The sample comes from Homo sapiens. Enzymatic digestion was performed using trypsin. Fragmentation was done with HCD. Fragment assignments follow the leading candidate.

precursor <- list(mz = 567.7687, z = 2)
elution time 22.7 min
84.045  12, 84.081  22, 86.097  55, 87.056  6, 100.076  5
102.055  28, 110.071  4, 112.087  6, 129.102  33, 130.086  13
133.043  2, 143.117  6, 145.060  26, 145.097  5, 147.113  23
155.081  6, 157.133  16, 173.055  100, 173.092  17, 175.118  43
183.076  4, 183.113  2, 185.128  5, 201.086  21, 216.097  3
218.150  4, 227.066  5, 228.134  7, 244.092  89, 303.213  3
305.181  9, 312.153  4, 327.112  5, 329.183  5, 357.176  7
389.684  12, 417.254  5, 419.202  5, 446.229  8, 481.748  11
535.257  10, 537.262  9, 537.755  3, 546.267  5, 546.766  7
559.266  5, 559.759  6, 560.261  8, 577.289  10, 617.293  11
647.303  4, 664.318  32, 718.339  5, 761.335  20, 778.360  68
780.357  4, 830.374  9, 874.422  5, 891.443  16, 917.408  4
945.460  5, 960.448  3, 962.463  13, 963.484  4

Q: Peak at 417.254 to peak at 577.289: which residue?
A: The difference is 160.035, which corresponds to cysteine (C) with carbamidomethylation, residue mass 160.031.

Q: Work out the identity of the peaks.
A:
y1	175.118
y2	303.213
y3	417.254
y4	577.289
y5	664.318
y6	778.360
y6 2+	389.684
y7	891.443
y7 2+	446.229
y8 2+	481.748
b1	173.055
b2	244.092
b3	357.176
y4-NH3	560.261
y6-NH3	761.335
y7-NH3	874.422
y8-NH3	945.460
a1	145.060
a2	216.097
a3	329.183
int. AL-CO	157.133
int. AL	185.128
int. LN	228.134
E-H2O immonium	84.045
K-NH3 immonium	84.081
L/I immonium	86.097
N immonium	87.056
E immonium	102.055
R-NH3 immonium	112.087
C(cam) immonium	133.043

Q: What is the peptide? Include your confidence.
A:
  (carb)-EALNSC(cam)NKR	99%

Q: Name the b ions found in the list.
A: b1, b2 and b3.